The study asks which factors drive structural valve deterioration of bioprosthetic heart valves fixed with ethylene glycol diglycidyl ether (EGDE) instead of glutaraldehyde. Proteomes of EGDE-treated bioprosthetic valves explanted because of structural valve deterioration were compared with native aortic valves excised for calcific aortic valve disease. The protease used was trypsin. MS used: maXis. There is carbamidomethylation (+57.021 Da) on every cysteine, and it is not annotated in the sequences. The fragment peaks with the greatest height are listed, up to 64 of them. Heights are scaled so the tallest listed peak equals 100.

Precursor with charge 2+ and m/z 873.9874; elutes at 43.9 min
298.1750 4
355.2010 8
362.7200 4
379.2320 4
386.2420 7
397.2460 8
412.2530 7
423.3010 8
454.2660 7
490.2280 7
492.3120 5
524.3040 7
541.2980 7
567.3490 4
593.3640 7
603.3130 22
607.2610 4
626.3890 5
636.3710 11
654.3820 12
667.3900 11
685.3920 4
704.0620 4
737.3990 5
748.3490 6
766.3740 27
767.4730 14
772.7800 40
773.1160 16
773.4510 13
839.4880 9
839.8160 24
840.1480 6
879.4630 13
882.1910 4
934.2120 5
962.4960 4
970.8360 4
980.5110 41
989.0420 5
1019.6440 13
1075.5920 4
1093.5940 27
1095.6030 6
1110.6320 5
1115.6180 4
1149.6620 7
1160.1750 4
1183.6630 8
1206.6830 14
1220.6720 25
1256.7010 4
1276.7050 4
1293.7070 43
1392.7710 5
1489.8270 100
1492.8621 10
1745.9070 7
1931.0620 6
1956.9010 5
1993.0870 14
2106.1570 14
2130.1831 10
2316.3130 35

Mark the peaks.
y(4) = 490.2280, y(5) = 603.3130, y(6) = 766.3740, y(7) = 879.4630, y(8) = 980.5110, y(9) = 1093.5940, y(10) = 1206.6830, y(11) = 1293.7070, y(12) = 1392.7710, y(13) = 1489.8270, b(4) = 355.2010, b(5) = 454.2660, b(6) = 541.2980, b(7) = 654.3820, b(8) = 767.4730, y(6)-18 = 748.3490, y(8)-18 = 962.4960, y(9)-18 = 1075.5920, b(7)-18 = 636.3710, a(7) = 626.3890, int. LPVS = 397.2460

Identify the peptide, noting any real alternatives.
  SGLPVSLLTLYLDNNK (firm)

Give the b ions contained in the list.
b4, b5, b6, b7 and b8.